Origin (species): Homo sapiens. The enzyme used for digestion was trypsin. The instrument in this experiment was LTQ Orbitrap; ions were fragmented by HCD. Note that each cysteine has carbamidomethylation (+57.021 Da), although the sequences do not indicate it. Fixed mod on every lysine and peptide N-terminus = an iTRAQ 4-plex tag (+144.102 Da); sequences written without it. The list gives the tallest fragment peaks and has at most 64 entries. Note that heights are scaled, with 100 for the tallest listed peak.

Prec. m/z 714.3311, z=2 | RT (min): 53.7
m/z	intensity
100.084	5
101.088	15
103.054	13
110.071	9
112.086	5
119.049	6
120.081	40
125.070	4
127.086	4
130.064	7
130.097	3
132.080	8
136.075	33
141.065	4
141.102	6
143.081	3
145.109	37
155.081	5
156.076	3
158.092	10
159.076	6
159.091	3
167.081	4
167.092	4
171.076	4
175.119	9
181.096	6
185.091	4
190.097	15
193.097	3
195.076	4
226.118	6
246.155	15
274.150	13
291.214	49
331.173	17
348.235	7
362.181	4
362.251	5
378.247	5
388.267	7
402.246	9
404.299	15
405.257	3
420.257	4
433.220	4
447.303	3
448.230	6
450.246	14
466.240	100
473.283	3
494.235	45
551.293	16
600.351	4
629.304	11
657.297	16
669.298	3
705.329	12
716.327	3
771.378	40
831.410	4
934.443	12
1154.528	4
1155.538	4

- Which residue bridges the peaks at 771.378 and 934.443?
  gap=163.065; residue=tyrosine (Y); residue mass=163.063

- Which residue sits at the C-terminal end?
  R (arginine).

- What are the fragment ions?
  175.119,y1+ +R
450.246,y4+ +GAF
551.293,y5+ +T
771.378,y7+ +GY
934.443,y8+ +Y
1154.528,y10+ +GY
274.150,b1+ +E
331.173,b2+ +G
494.235,b3+ +Y
657.297,b4+ +Y
158.092,y1-NH3+
433.220,y4-NH3+
246.155,a1+
466.240,a3+
629.304,a4+
705.329,parent-H2O++
141.065,int. TG-H2O
159.076,int. TG
112.086,immonium R-NH3
120.081,immonium F
136.075,immonium Y
145.109,intact tag
1155.538,y10+ 13C

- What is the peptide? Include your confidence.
  - EGYYGYTGAFR | good, 90%

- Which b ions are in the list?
  b1, b2, b3 and b4.

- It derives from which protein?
  Serotransferrin (TF, P02787), residues 531 to 541.

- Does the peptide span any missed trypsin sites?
  No, none.